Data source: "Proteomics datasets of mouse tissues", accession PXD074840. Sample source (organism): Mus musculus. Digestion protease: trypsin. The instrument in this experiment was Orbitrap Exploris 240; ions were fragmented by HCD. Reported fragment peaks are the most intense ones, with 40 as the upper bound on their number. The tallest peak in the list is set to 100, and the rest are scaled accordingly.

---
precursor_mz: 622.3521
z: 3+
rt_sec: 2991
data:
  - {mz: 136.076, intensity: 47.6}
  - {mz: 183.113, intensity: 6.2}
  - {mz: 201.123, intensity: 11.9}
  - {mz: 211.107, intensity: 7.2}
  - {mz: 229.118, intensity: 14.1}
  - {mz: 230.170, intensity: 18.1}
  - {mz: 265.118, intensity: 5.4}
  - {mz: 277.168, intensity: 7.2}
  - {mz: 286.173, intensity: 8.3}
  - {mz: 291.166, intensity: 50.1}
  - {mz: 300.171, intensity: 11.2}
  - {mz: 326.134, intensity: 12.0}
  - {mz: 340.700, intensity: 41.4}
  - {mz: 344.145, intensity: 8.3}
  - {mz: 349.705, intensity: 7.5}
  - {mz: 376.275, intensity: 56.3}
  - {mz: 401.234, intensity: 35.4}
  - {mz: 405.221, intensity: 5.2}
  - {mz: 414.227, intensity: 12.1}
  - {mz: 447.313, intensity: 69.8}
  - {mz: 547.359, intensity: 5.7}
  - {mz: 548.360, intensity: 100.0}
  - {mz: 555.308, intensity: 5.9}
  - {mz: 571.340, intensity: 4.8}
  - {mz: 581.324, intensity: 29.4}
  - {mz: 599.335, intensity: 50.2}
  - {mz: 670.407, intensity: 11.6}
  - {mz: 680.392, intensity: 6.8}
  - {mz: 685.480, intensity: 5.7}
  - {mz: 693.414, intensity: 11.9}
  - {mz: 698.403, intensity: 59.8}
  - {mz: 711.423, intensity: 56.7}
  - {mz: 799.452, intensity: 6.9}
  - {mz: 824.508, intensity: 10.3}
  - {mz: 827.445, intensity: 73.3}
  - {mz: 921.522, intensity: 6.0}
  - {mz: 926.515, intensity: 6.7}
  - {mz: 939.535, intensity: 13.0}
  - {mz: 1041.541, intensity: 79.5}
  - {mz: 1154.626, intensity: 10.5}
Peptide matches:
#1 (tmt)-GNPTVEVDLYTAK(tmt) (very strong, 99%)
Modified residues: a TMT 6/10/11-plex tag on the N-terminus and a TMT 6/10/11-plex tag on K13; Molecular formula: C78[13C]8H139N17[15N]2O26; Theoretical neutral mass: 1864.0348 Da; Error: -0.2 ppm; Bonds covered: 10 of 12; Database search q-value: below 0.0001; Neutral mass: 1864.034 Da; Order taken from the database: G1-N2, P3-T4
Explained peaks: 548.360 (y3) | 1041.541 (b8) | 827.445 (b6) | 447.313 (y2) | 698.403 (b5) | 711.423 (y4) | 376.275 (y1) | 599.335 (b4) | 136.076 (Y immonium) | 401.234 (b2) | 581.324 (b4-H2O) | 230.170 (whole tag) | 229.118 (int(VE)) | 939.535 (y6) | 326.134 (int(EVD-H2O)) | 693.414 (y4-H2O) | 201.123 (int(TV)) | 670.407 (a5) | 1154.626 (b9) | 824.508 (y5) | 344.145 (int(EVD)) | 211.107 (int(VE-H2O)) | 799.452 (a6) | 680.392 (b5-H2O) | 926.515 (b7) | 183.113 (int(TV-H2O)) | 921.522 (y6-H2O) | 265.118 (int(YT)) | 571.340 (a4)